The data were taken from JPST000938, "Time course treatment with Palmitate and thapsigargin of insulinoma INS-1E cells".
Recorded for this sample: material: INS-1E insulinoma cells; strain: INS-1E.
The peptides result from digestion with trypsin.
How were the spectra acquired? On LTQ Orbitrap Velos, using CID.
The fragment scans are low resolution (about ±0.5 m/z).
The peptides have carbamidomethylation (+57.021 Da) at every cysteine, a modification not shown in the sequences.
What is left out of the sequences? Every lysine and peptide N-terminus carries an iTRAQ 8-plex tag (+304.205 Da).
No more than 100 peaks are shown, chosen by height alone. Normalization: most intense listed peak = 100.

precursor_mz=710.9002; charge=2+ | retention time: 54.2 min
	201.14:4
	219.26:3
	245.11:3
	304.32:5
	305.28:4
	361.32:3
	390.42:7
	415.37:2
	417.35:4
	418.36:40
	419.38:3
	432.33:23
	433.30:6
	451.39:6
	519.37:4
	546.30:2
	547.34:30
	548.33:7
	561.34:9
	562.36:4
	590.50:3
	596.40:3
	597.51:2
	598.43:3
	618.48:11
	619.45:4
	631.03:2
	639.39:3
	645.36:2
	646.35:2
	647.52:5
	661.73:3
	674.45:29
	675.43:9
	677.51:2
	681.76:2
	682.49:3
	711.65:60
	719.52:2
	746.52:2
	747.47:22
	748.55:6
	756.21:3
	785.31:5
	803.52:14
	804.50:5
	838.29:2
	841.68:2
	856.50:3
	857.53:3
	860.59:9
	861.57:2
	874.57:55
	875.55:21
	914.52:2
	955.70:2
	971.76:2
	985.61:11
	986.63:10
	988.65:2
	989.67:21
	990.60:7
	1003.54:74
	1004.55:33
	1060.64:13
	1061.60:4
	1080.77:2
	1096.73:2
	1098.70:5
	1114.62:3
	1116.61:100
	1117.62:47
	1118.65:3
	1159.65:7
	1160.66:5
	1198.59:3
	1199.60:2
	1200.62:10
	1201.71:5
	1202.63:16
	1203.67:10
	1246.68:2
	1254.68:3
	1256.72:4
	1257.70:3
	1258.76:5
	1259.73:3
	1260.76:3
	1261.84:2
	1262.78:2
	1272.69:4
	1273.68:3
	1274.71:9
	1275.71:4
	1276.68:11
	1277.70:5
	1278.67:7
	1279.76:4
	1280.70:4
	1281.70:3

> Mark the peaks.
- y3, 361.32
- a1, 390.42
- b1, 418.36
- b1 M+1, 419.38
- y4, 432.33
- y4 M+1, 433.30
- a2, 519.37
- b2, 547.34
- b2 M+1, 548.33
- y5, 561.34
- y5 M+1, 562.36
- a3, 590.50
- b3, 618.48
- b3 M+1, 619.45
- y6, 674.45
- y6 M+1, 675.43
- a4, 719.52
- b4, 747.47
- b4 M+1, 748.55
- y7, 803.52
- y7 M+1, 804.50
- y8-H2O, 856.50
- b5, 860.59
- b5 M+1, 861.57
- y8, 874.57
- y8 M+1, 875.55
- y9-H2O, 985.61
- b6, 989.67
- b6 M+1, 990.60
- y9, 1003.54
- y9 M+1, 1004.55
- b7, 1060.64
- b7 M+1, 1061.60
- b8, 1159.65
- b8 M+1, 1160.66
- b9, 1246.68

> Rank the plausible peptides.
LEAELEAVSR
P(correct): 99%

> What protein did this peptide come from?
CAP-Gly domain-containing linker protein 2 (Clip2, O55156, Rattus norvegicus), residues 877 to 886.

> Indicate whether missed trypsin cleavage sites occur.
Missed cleavages: none.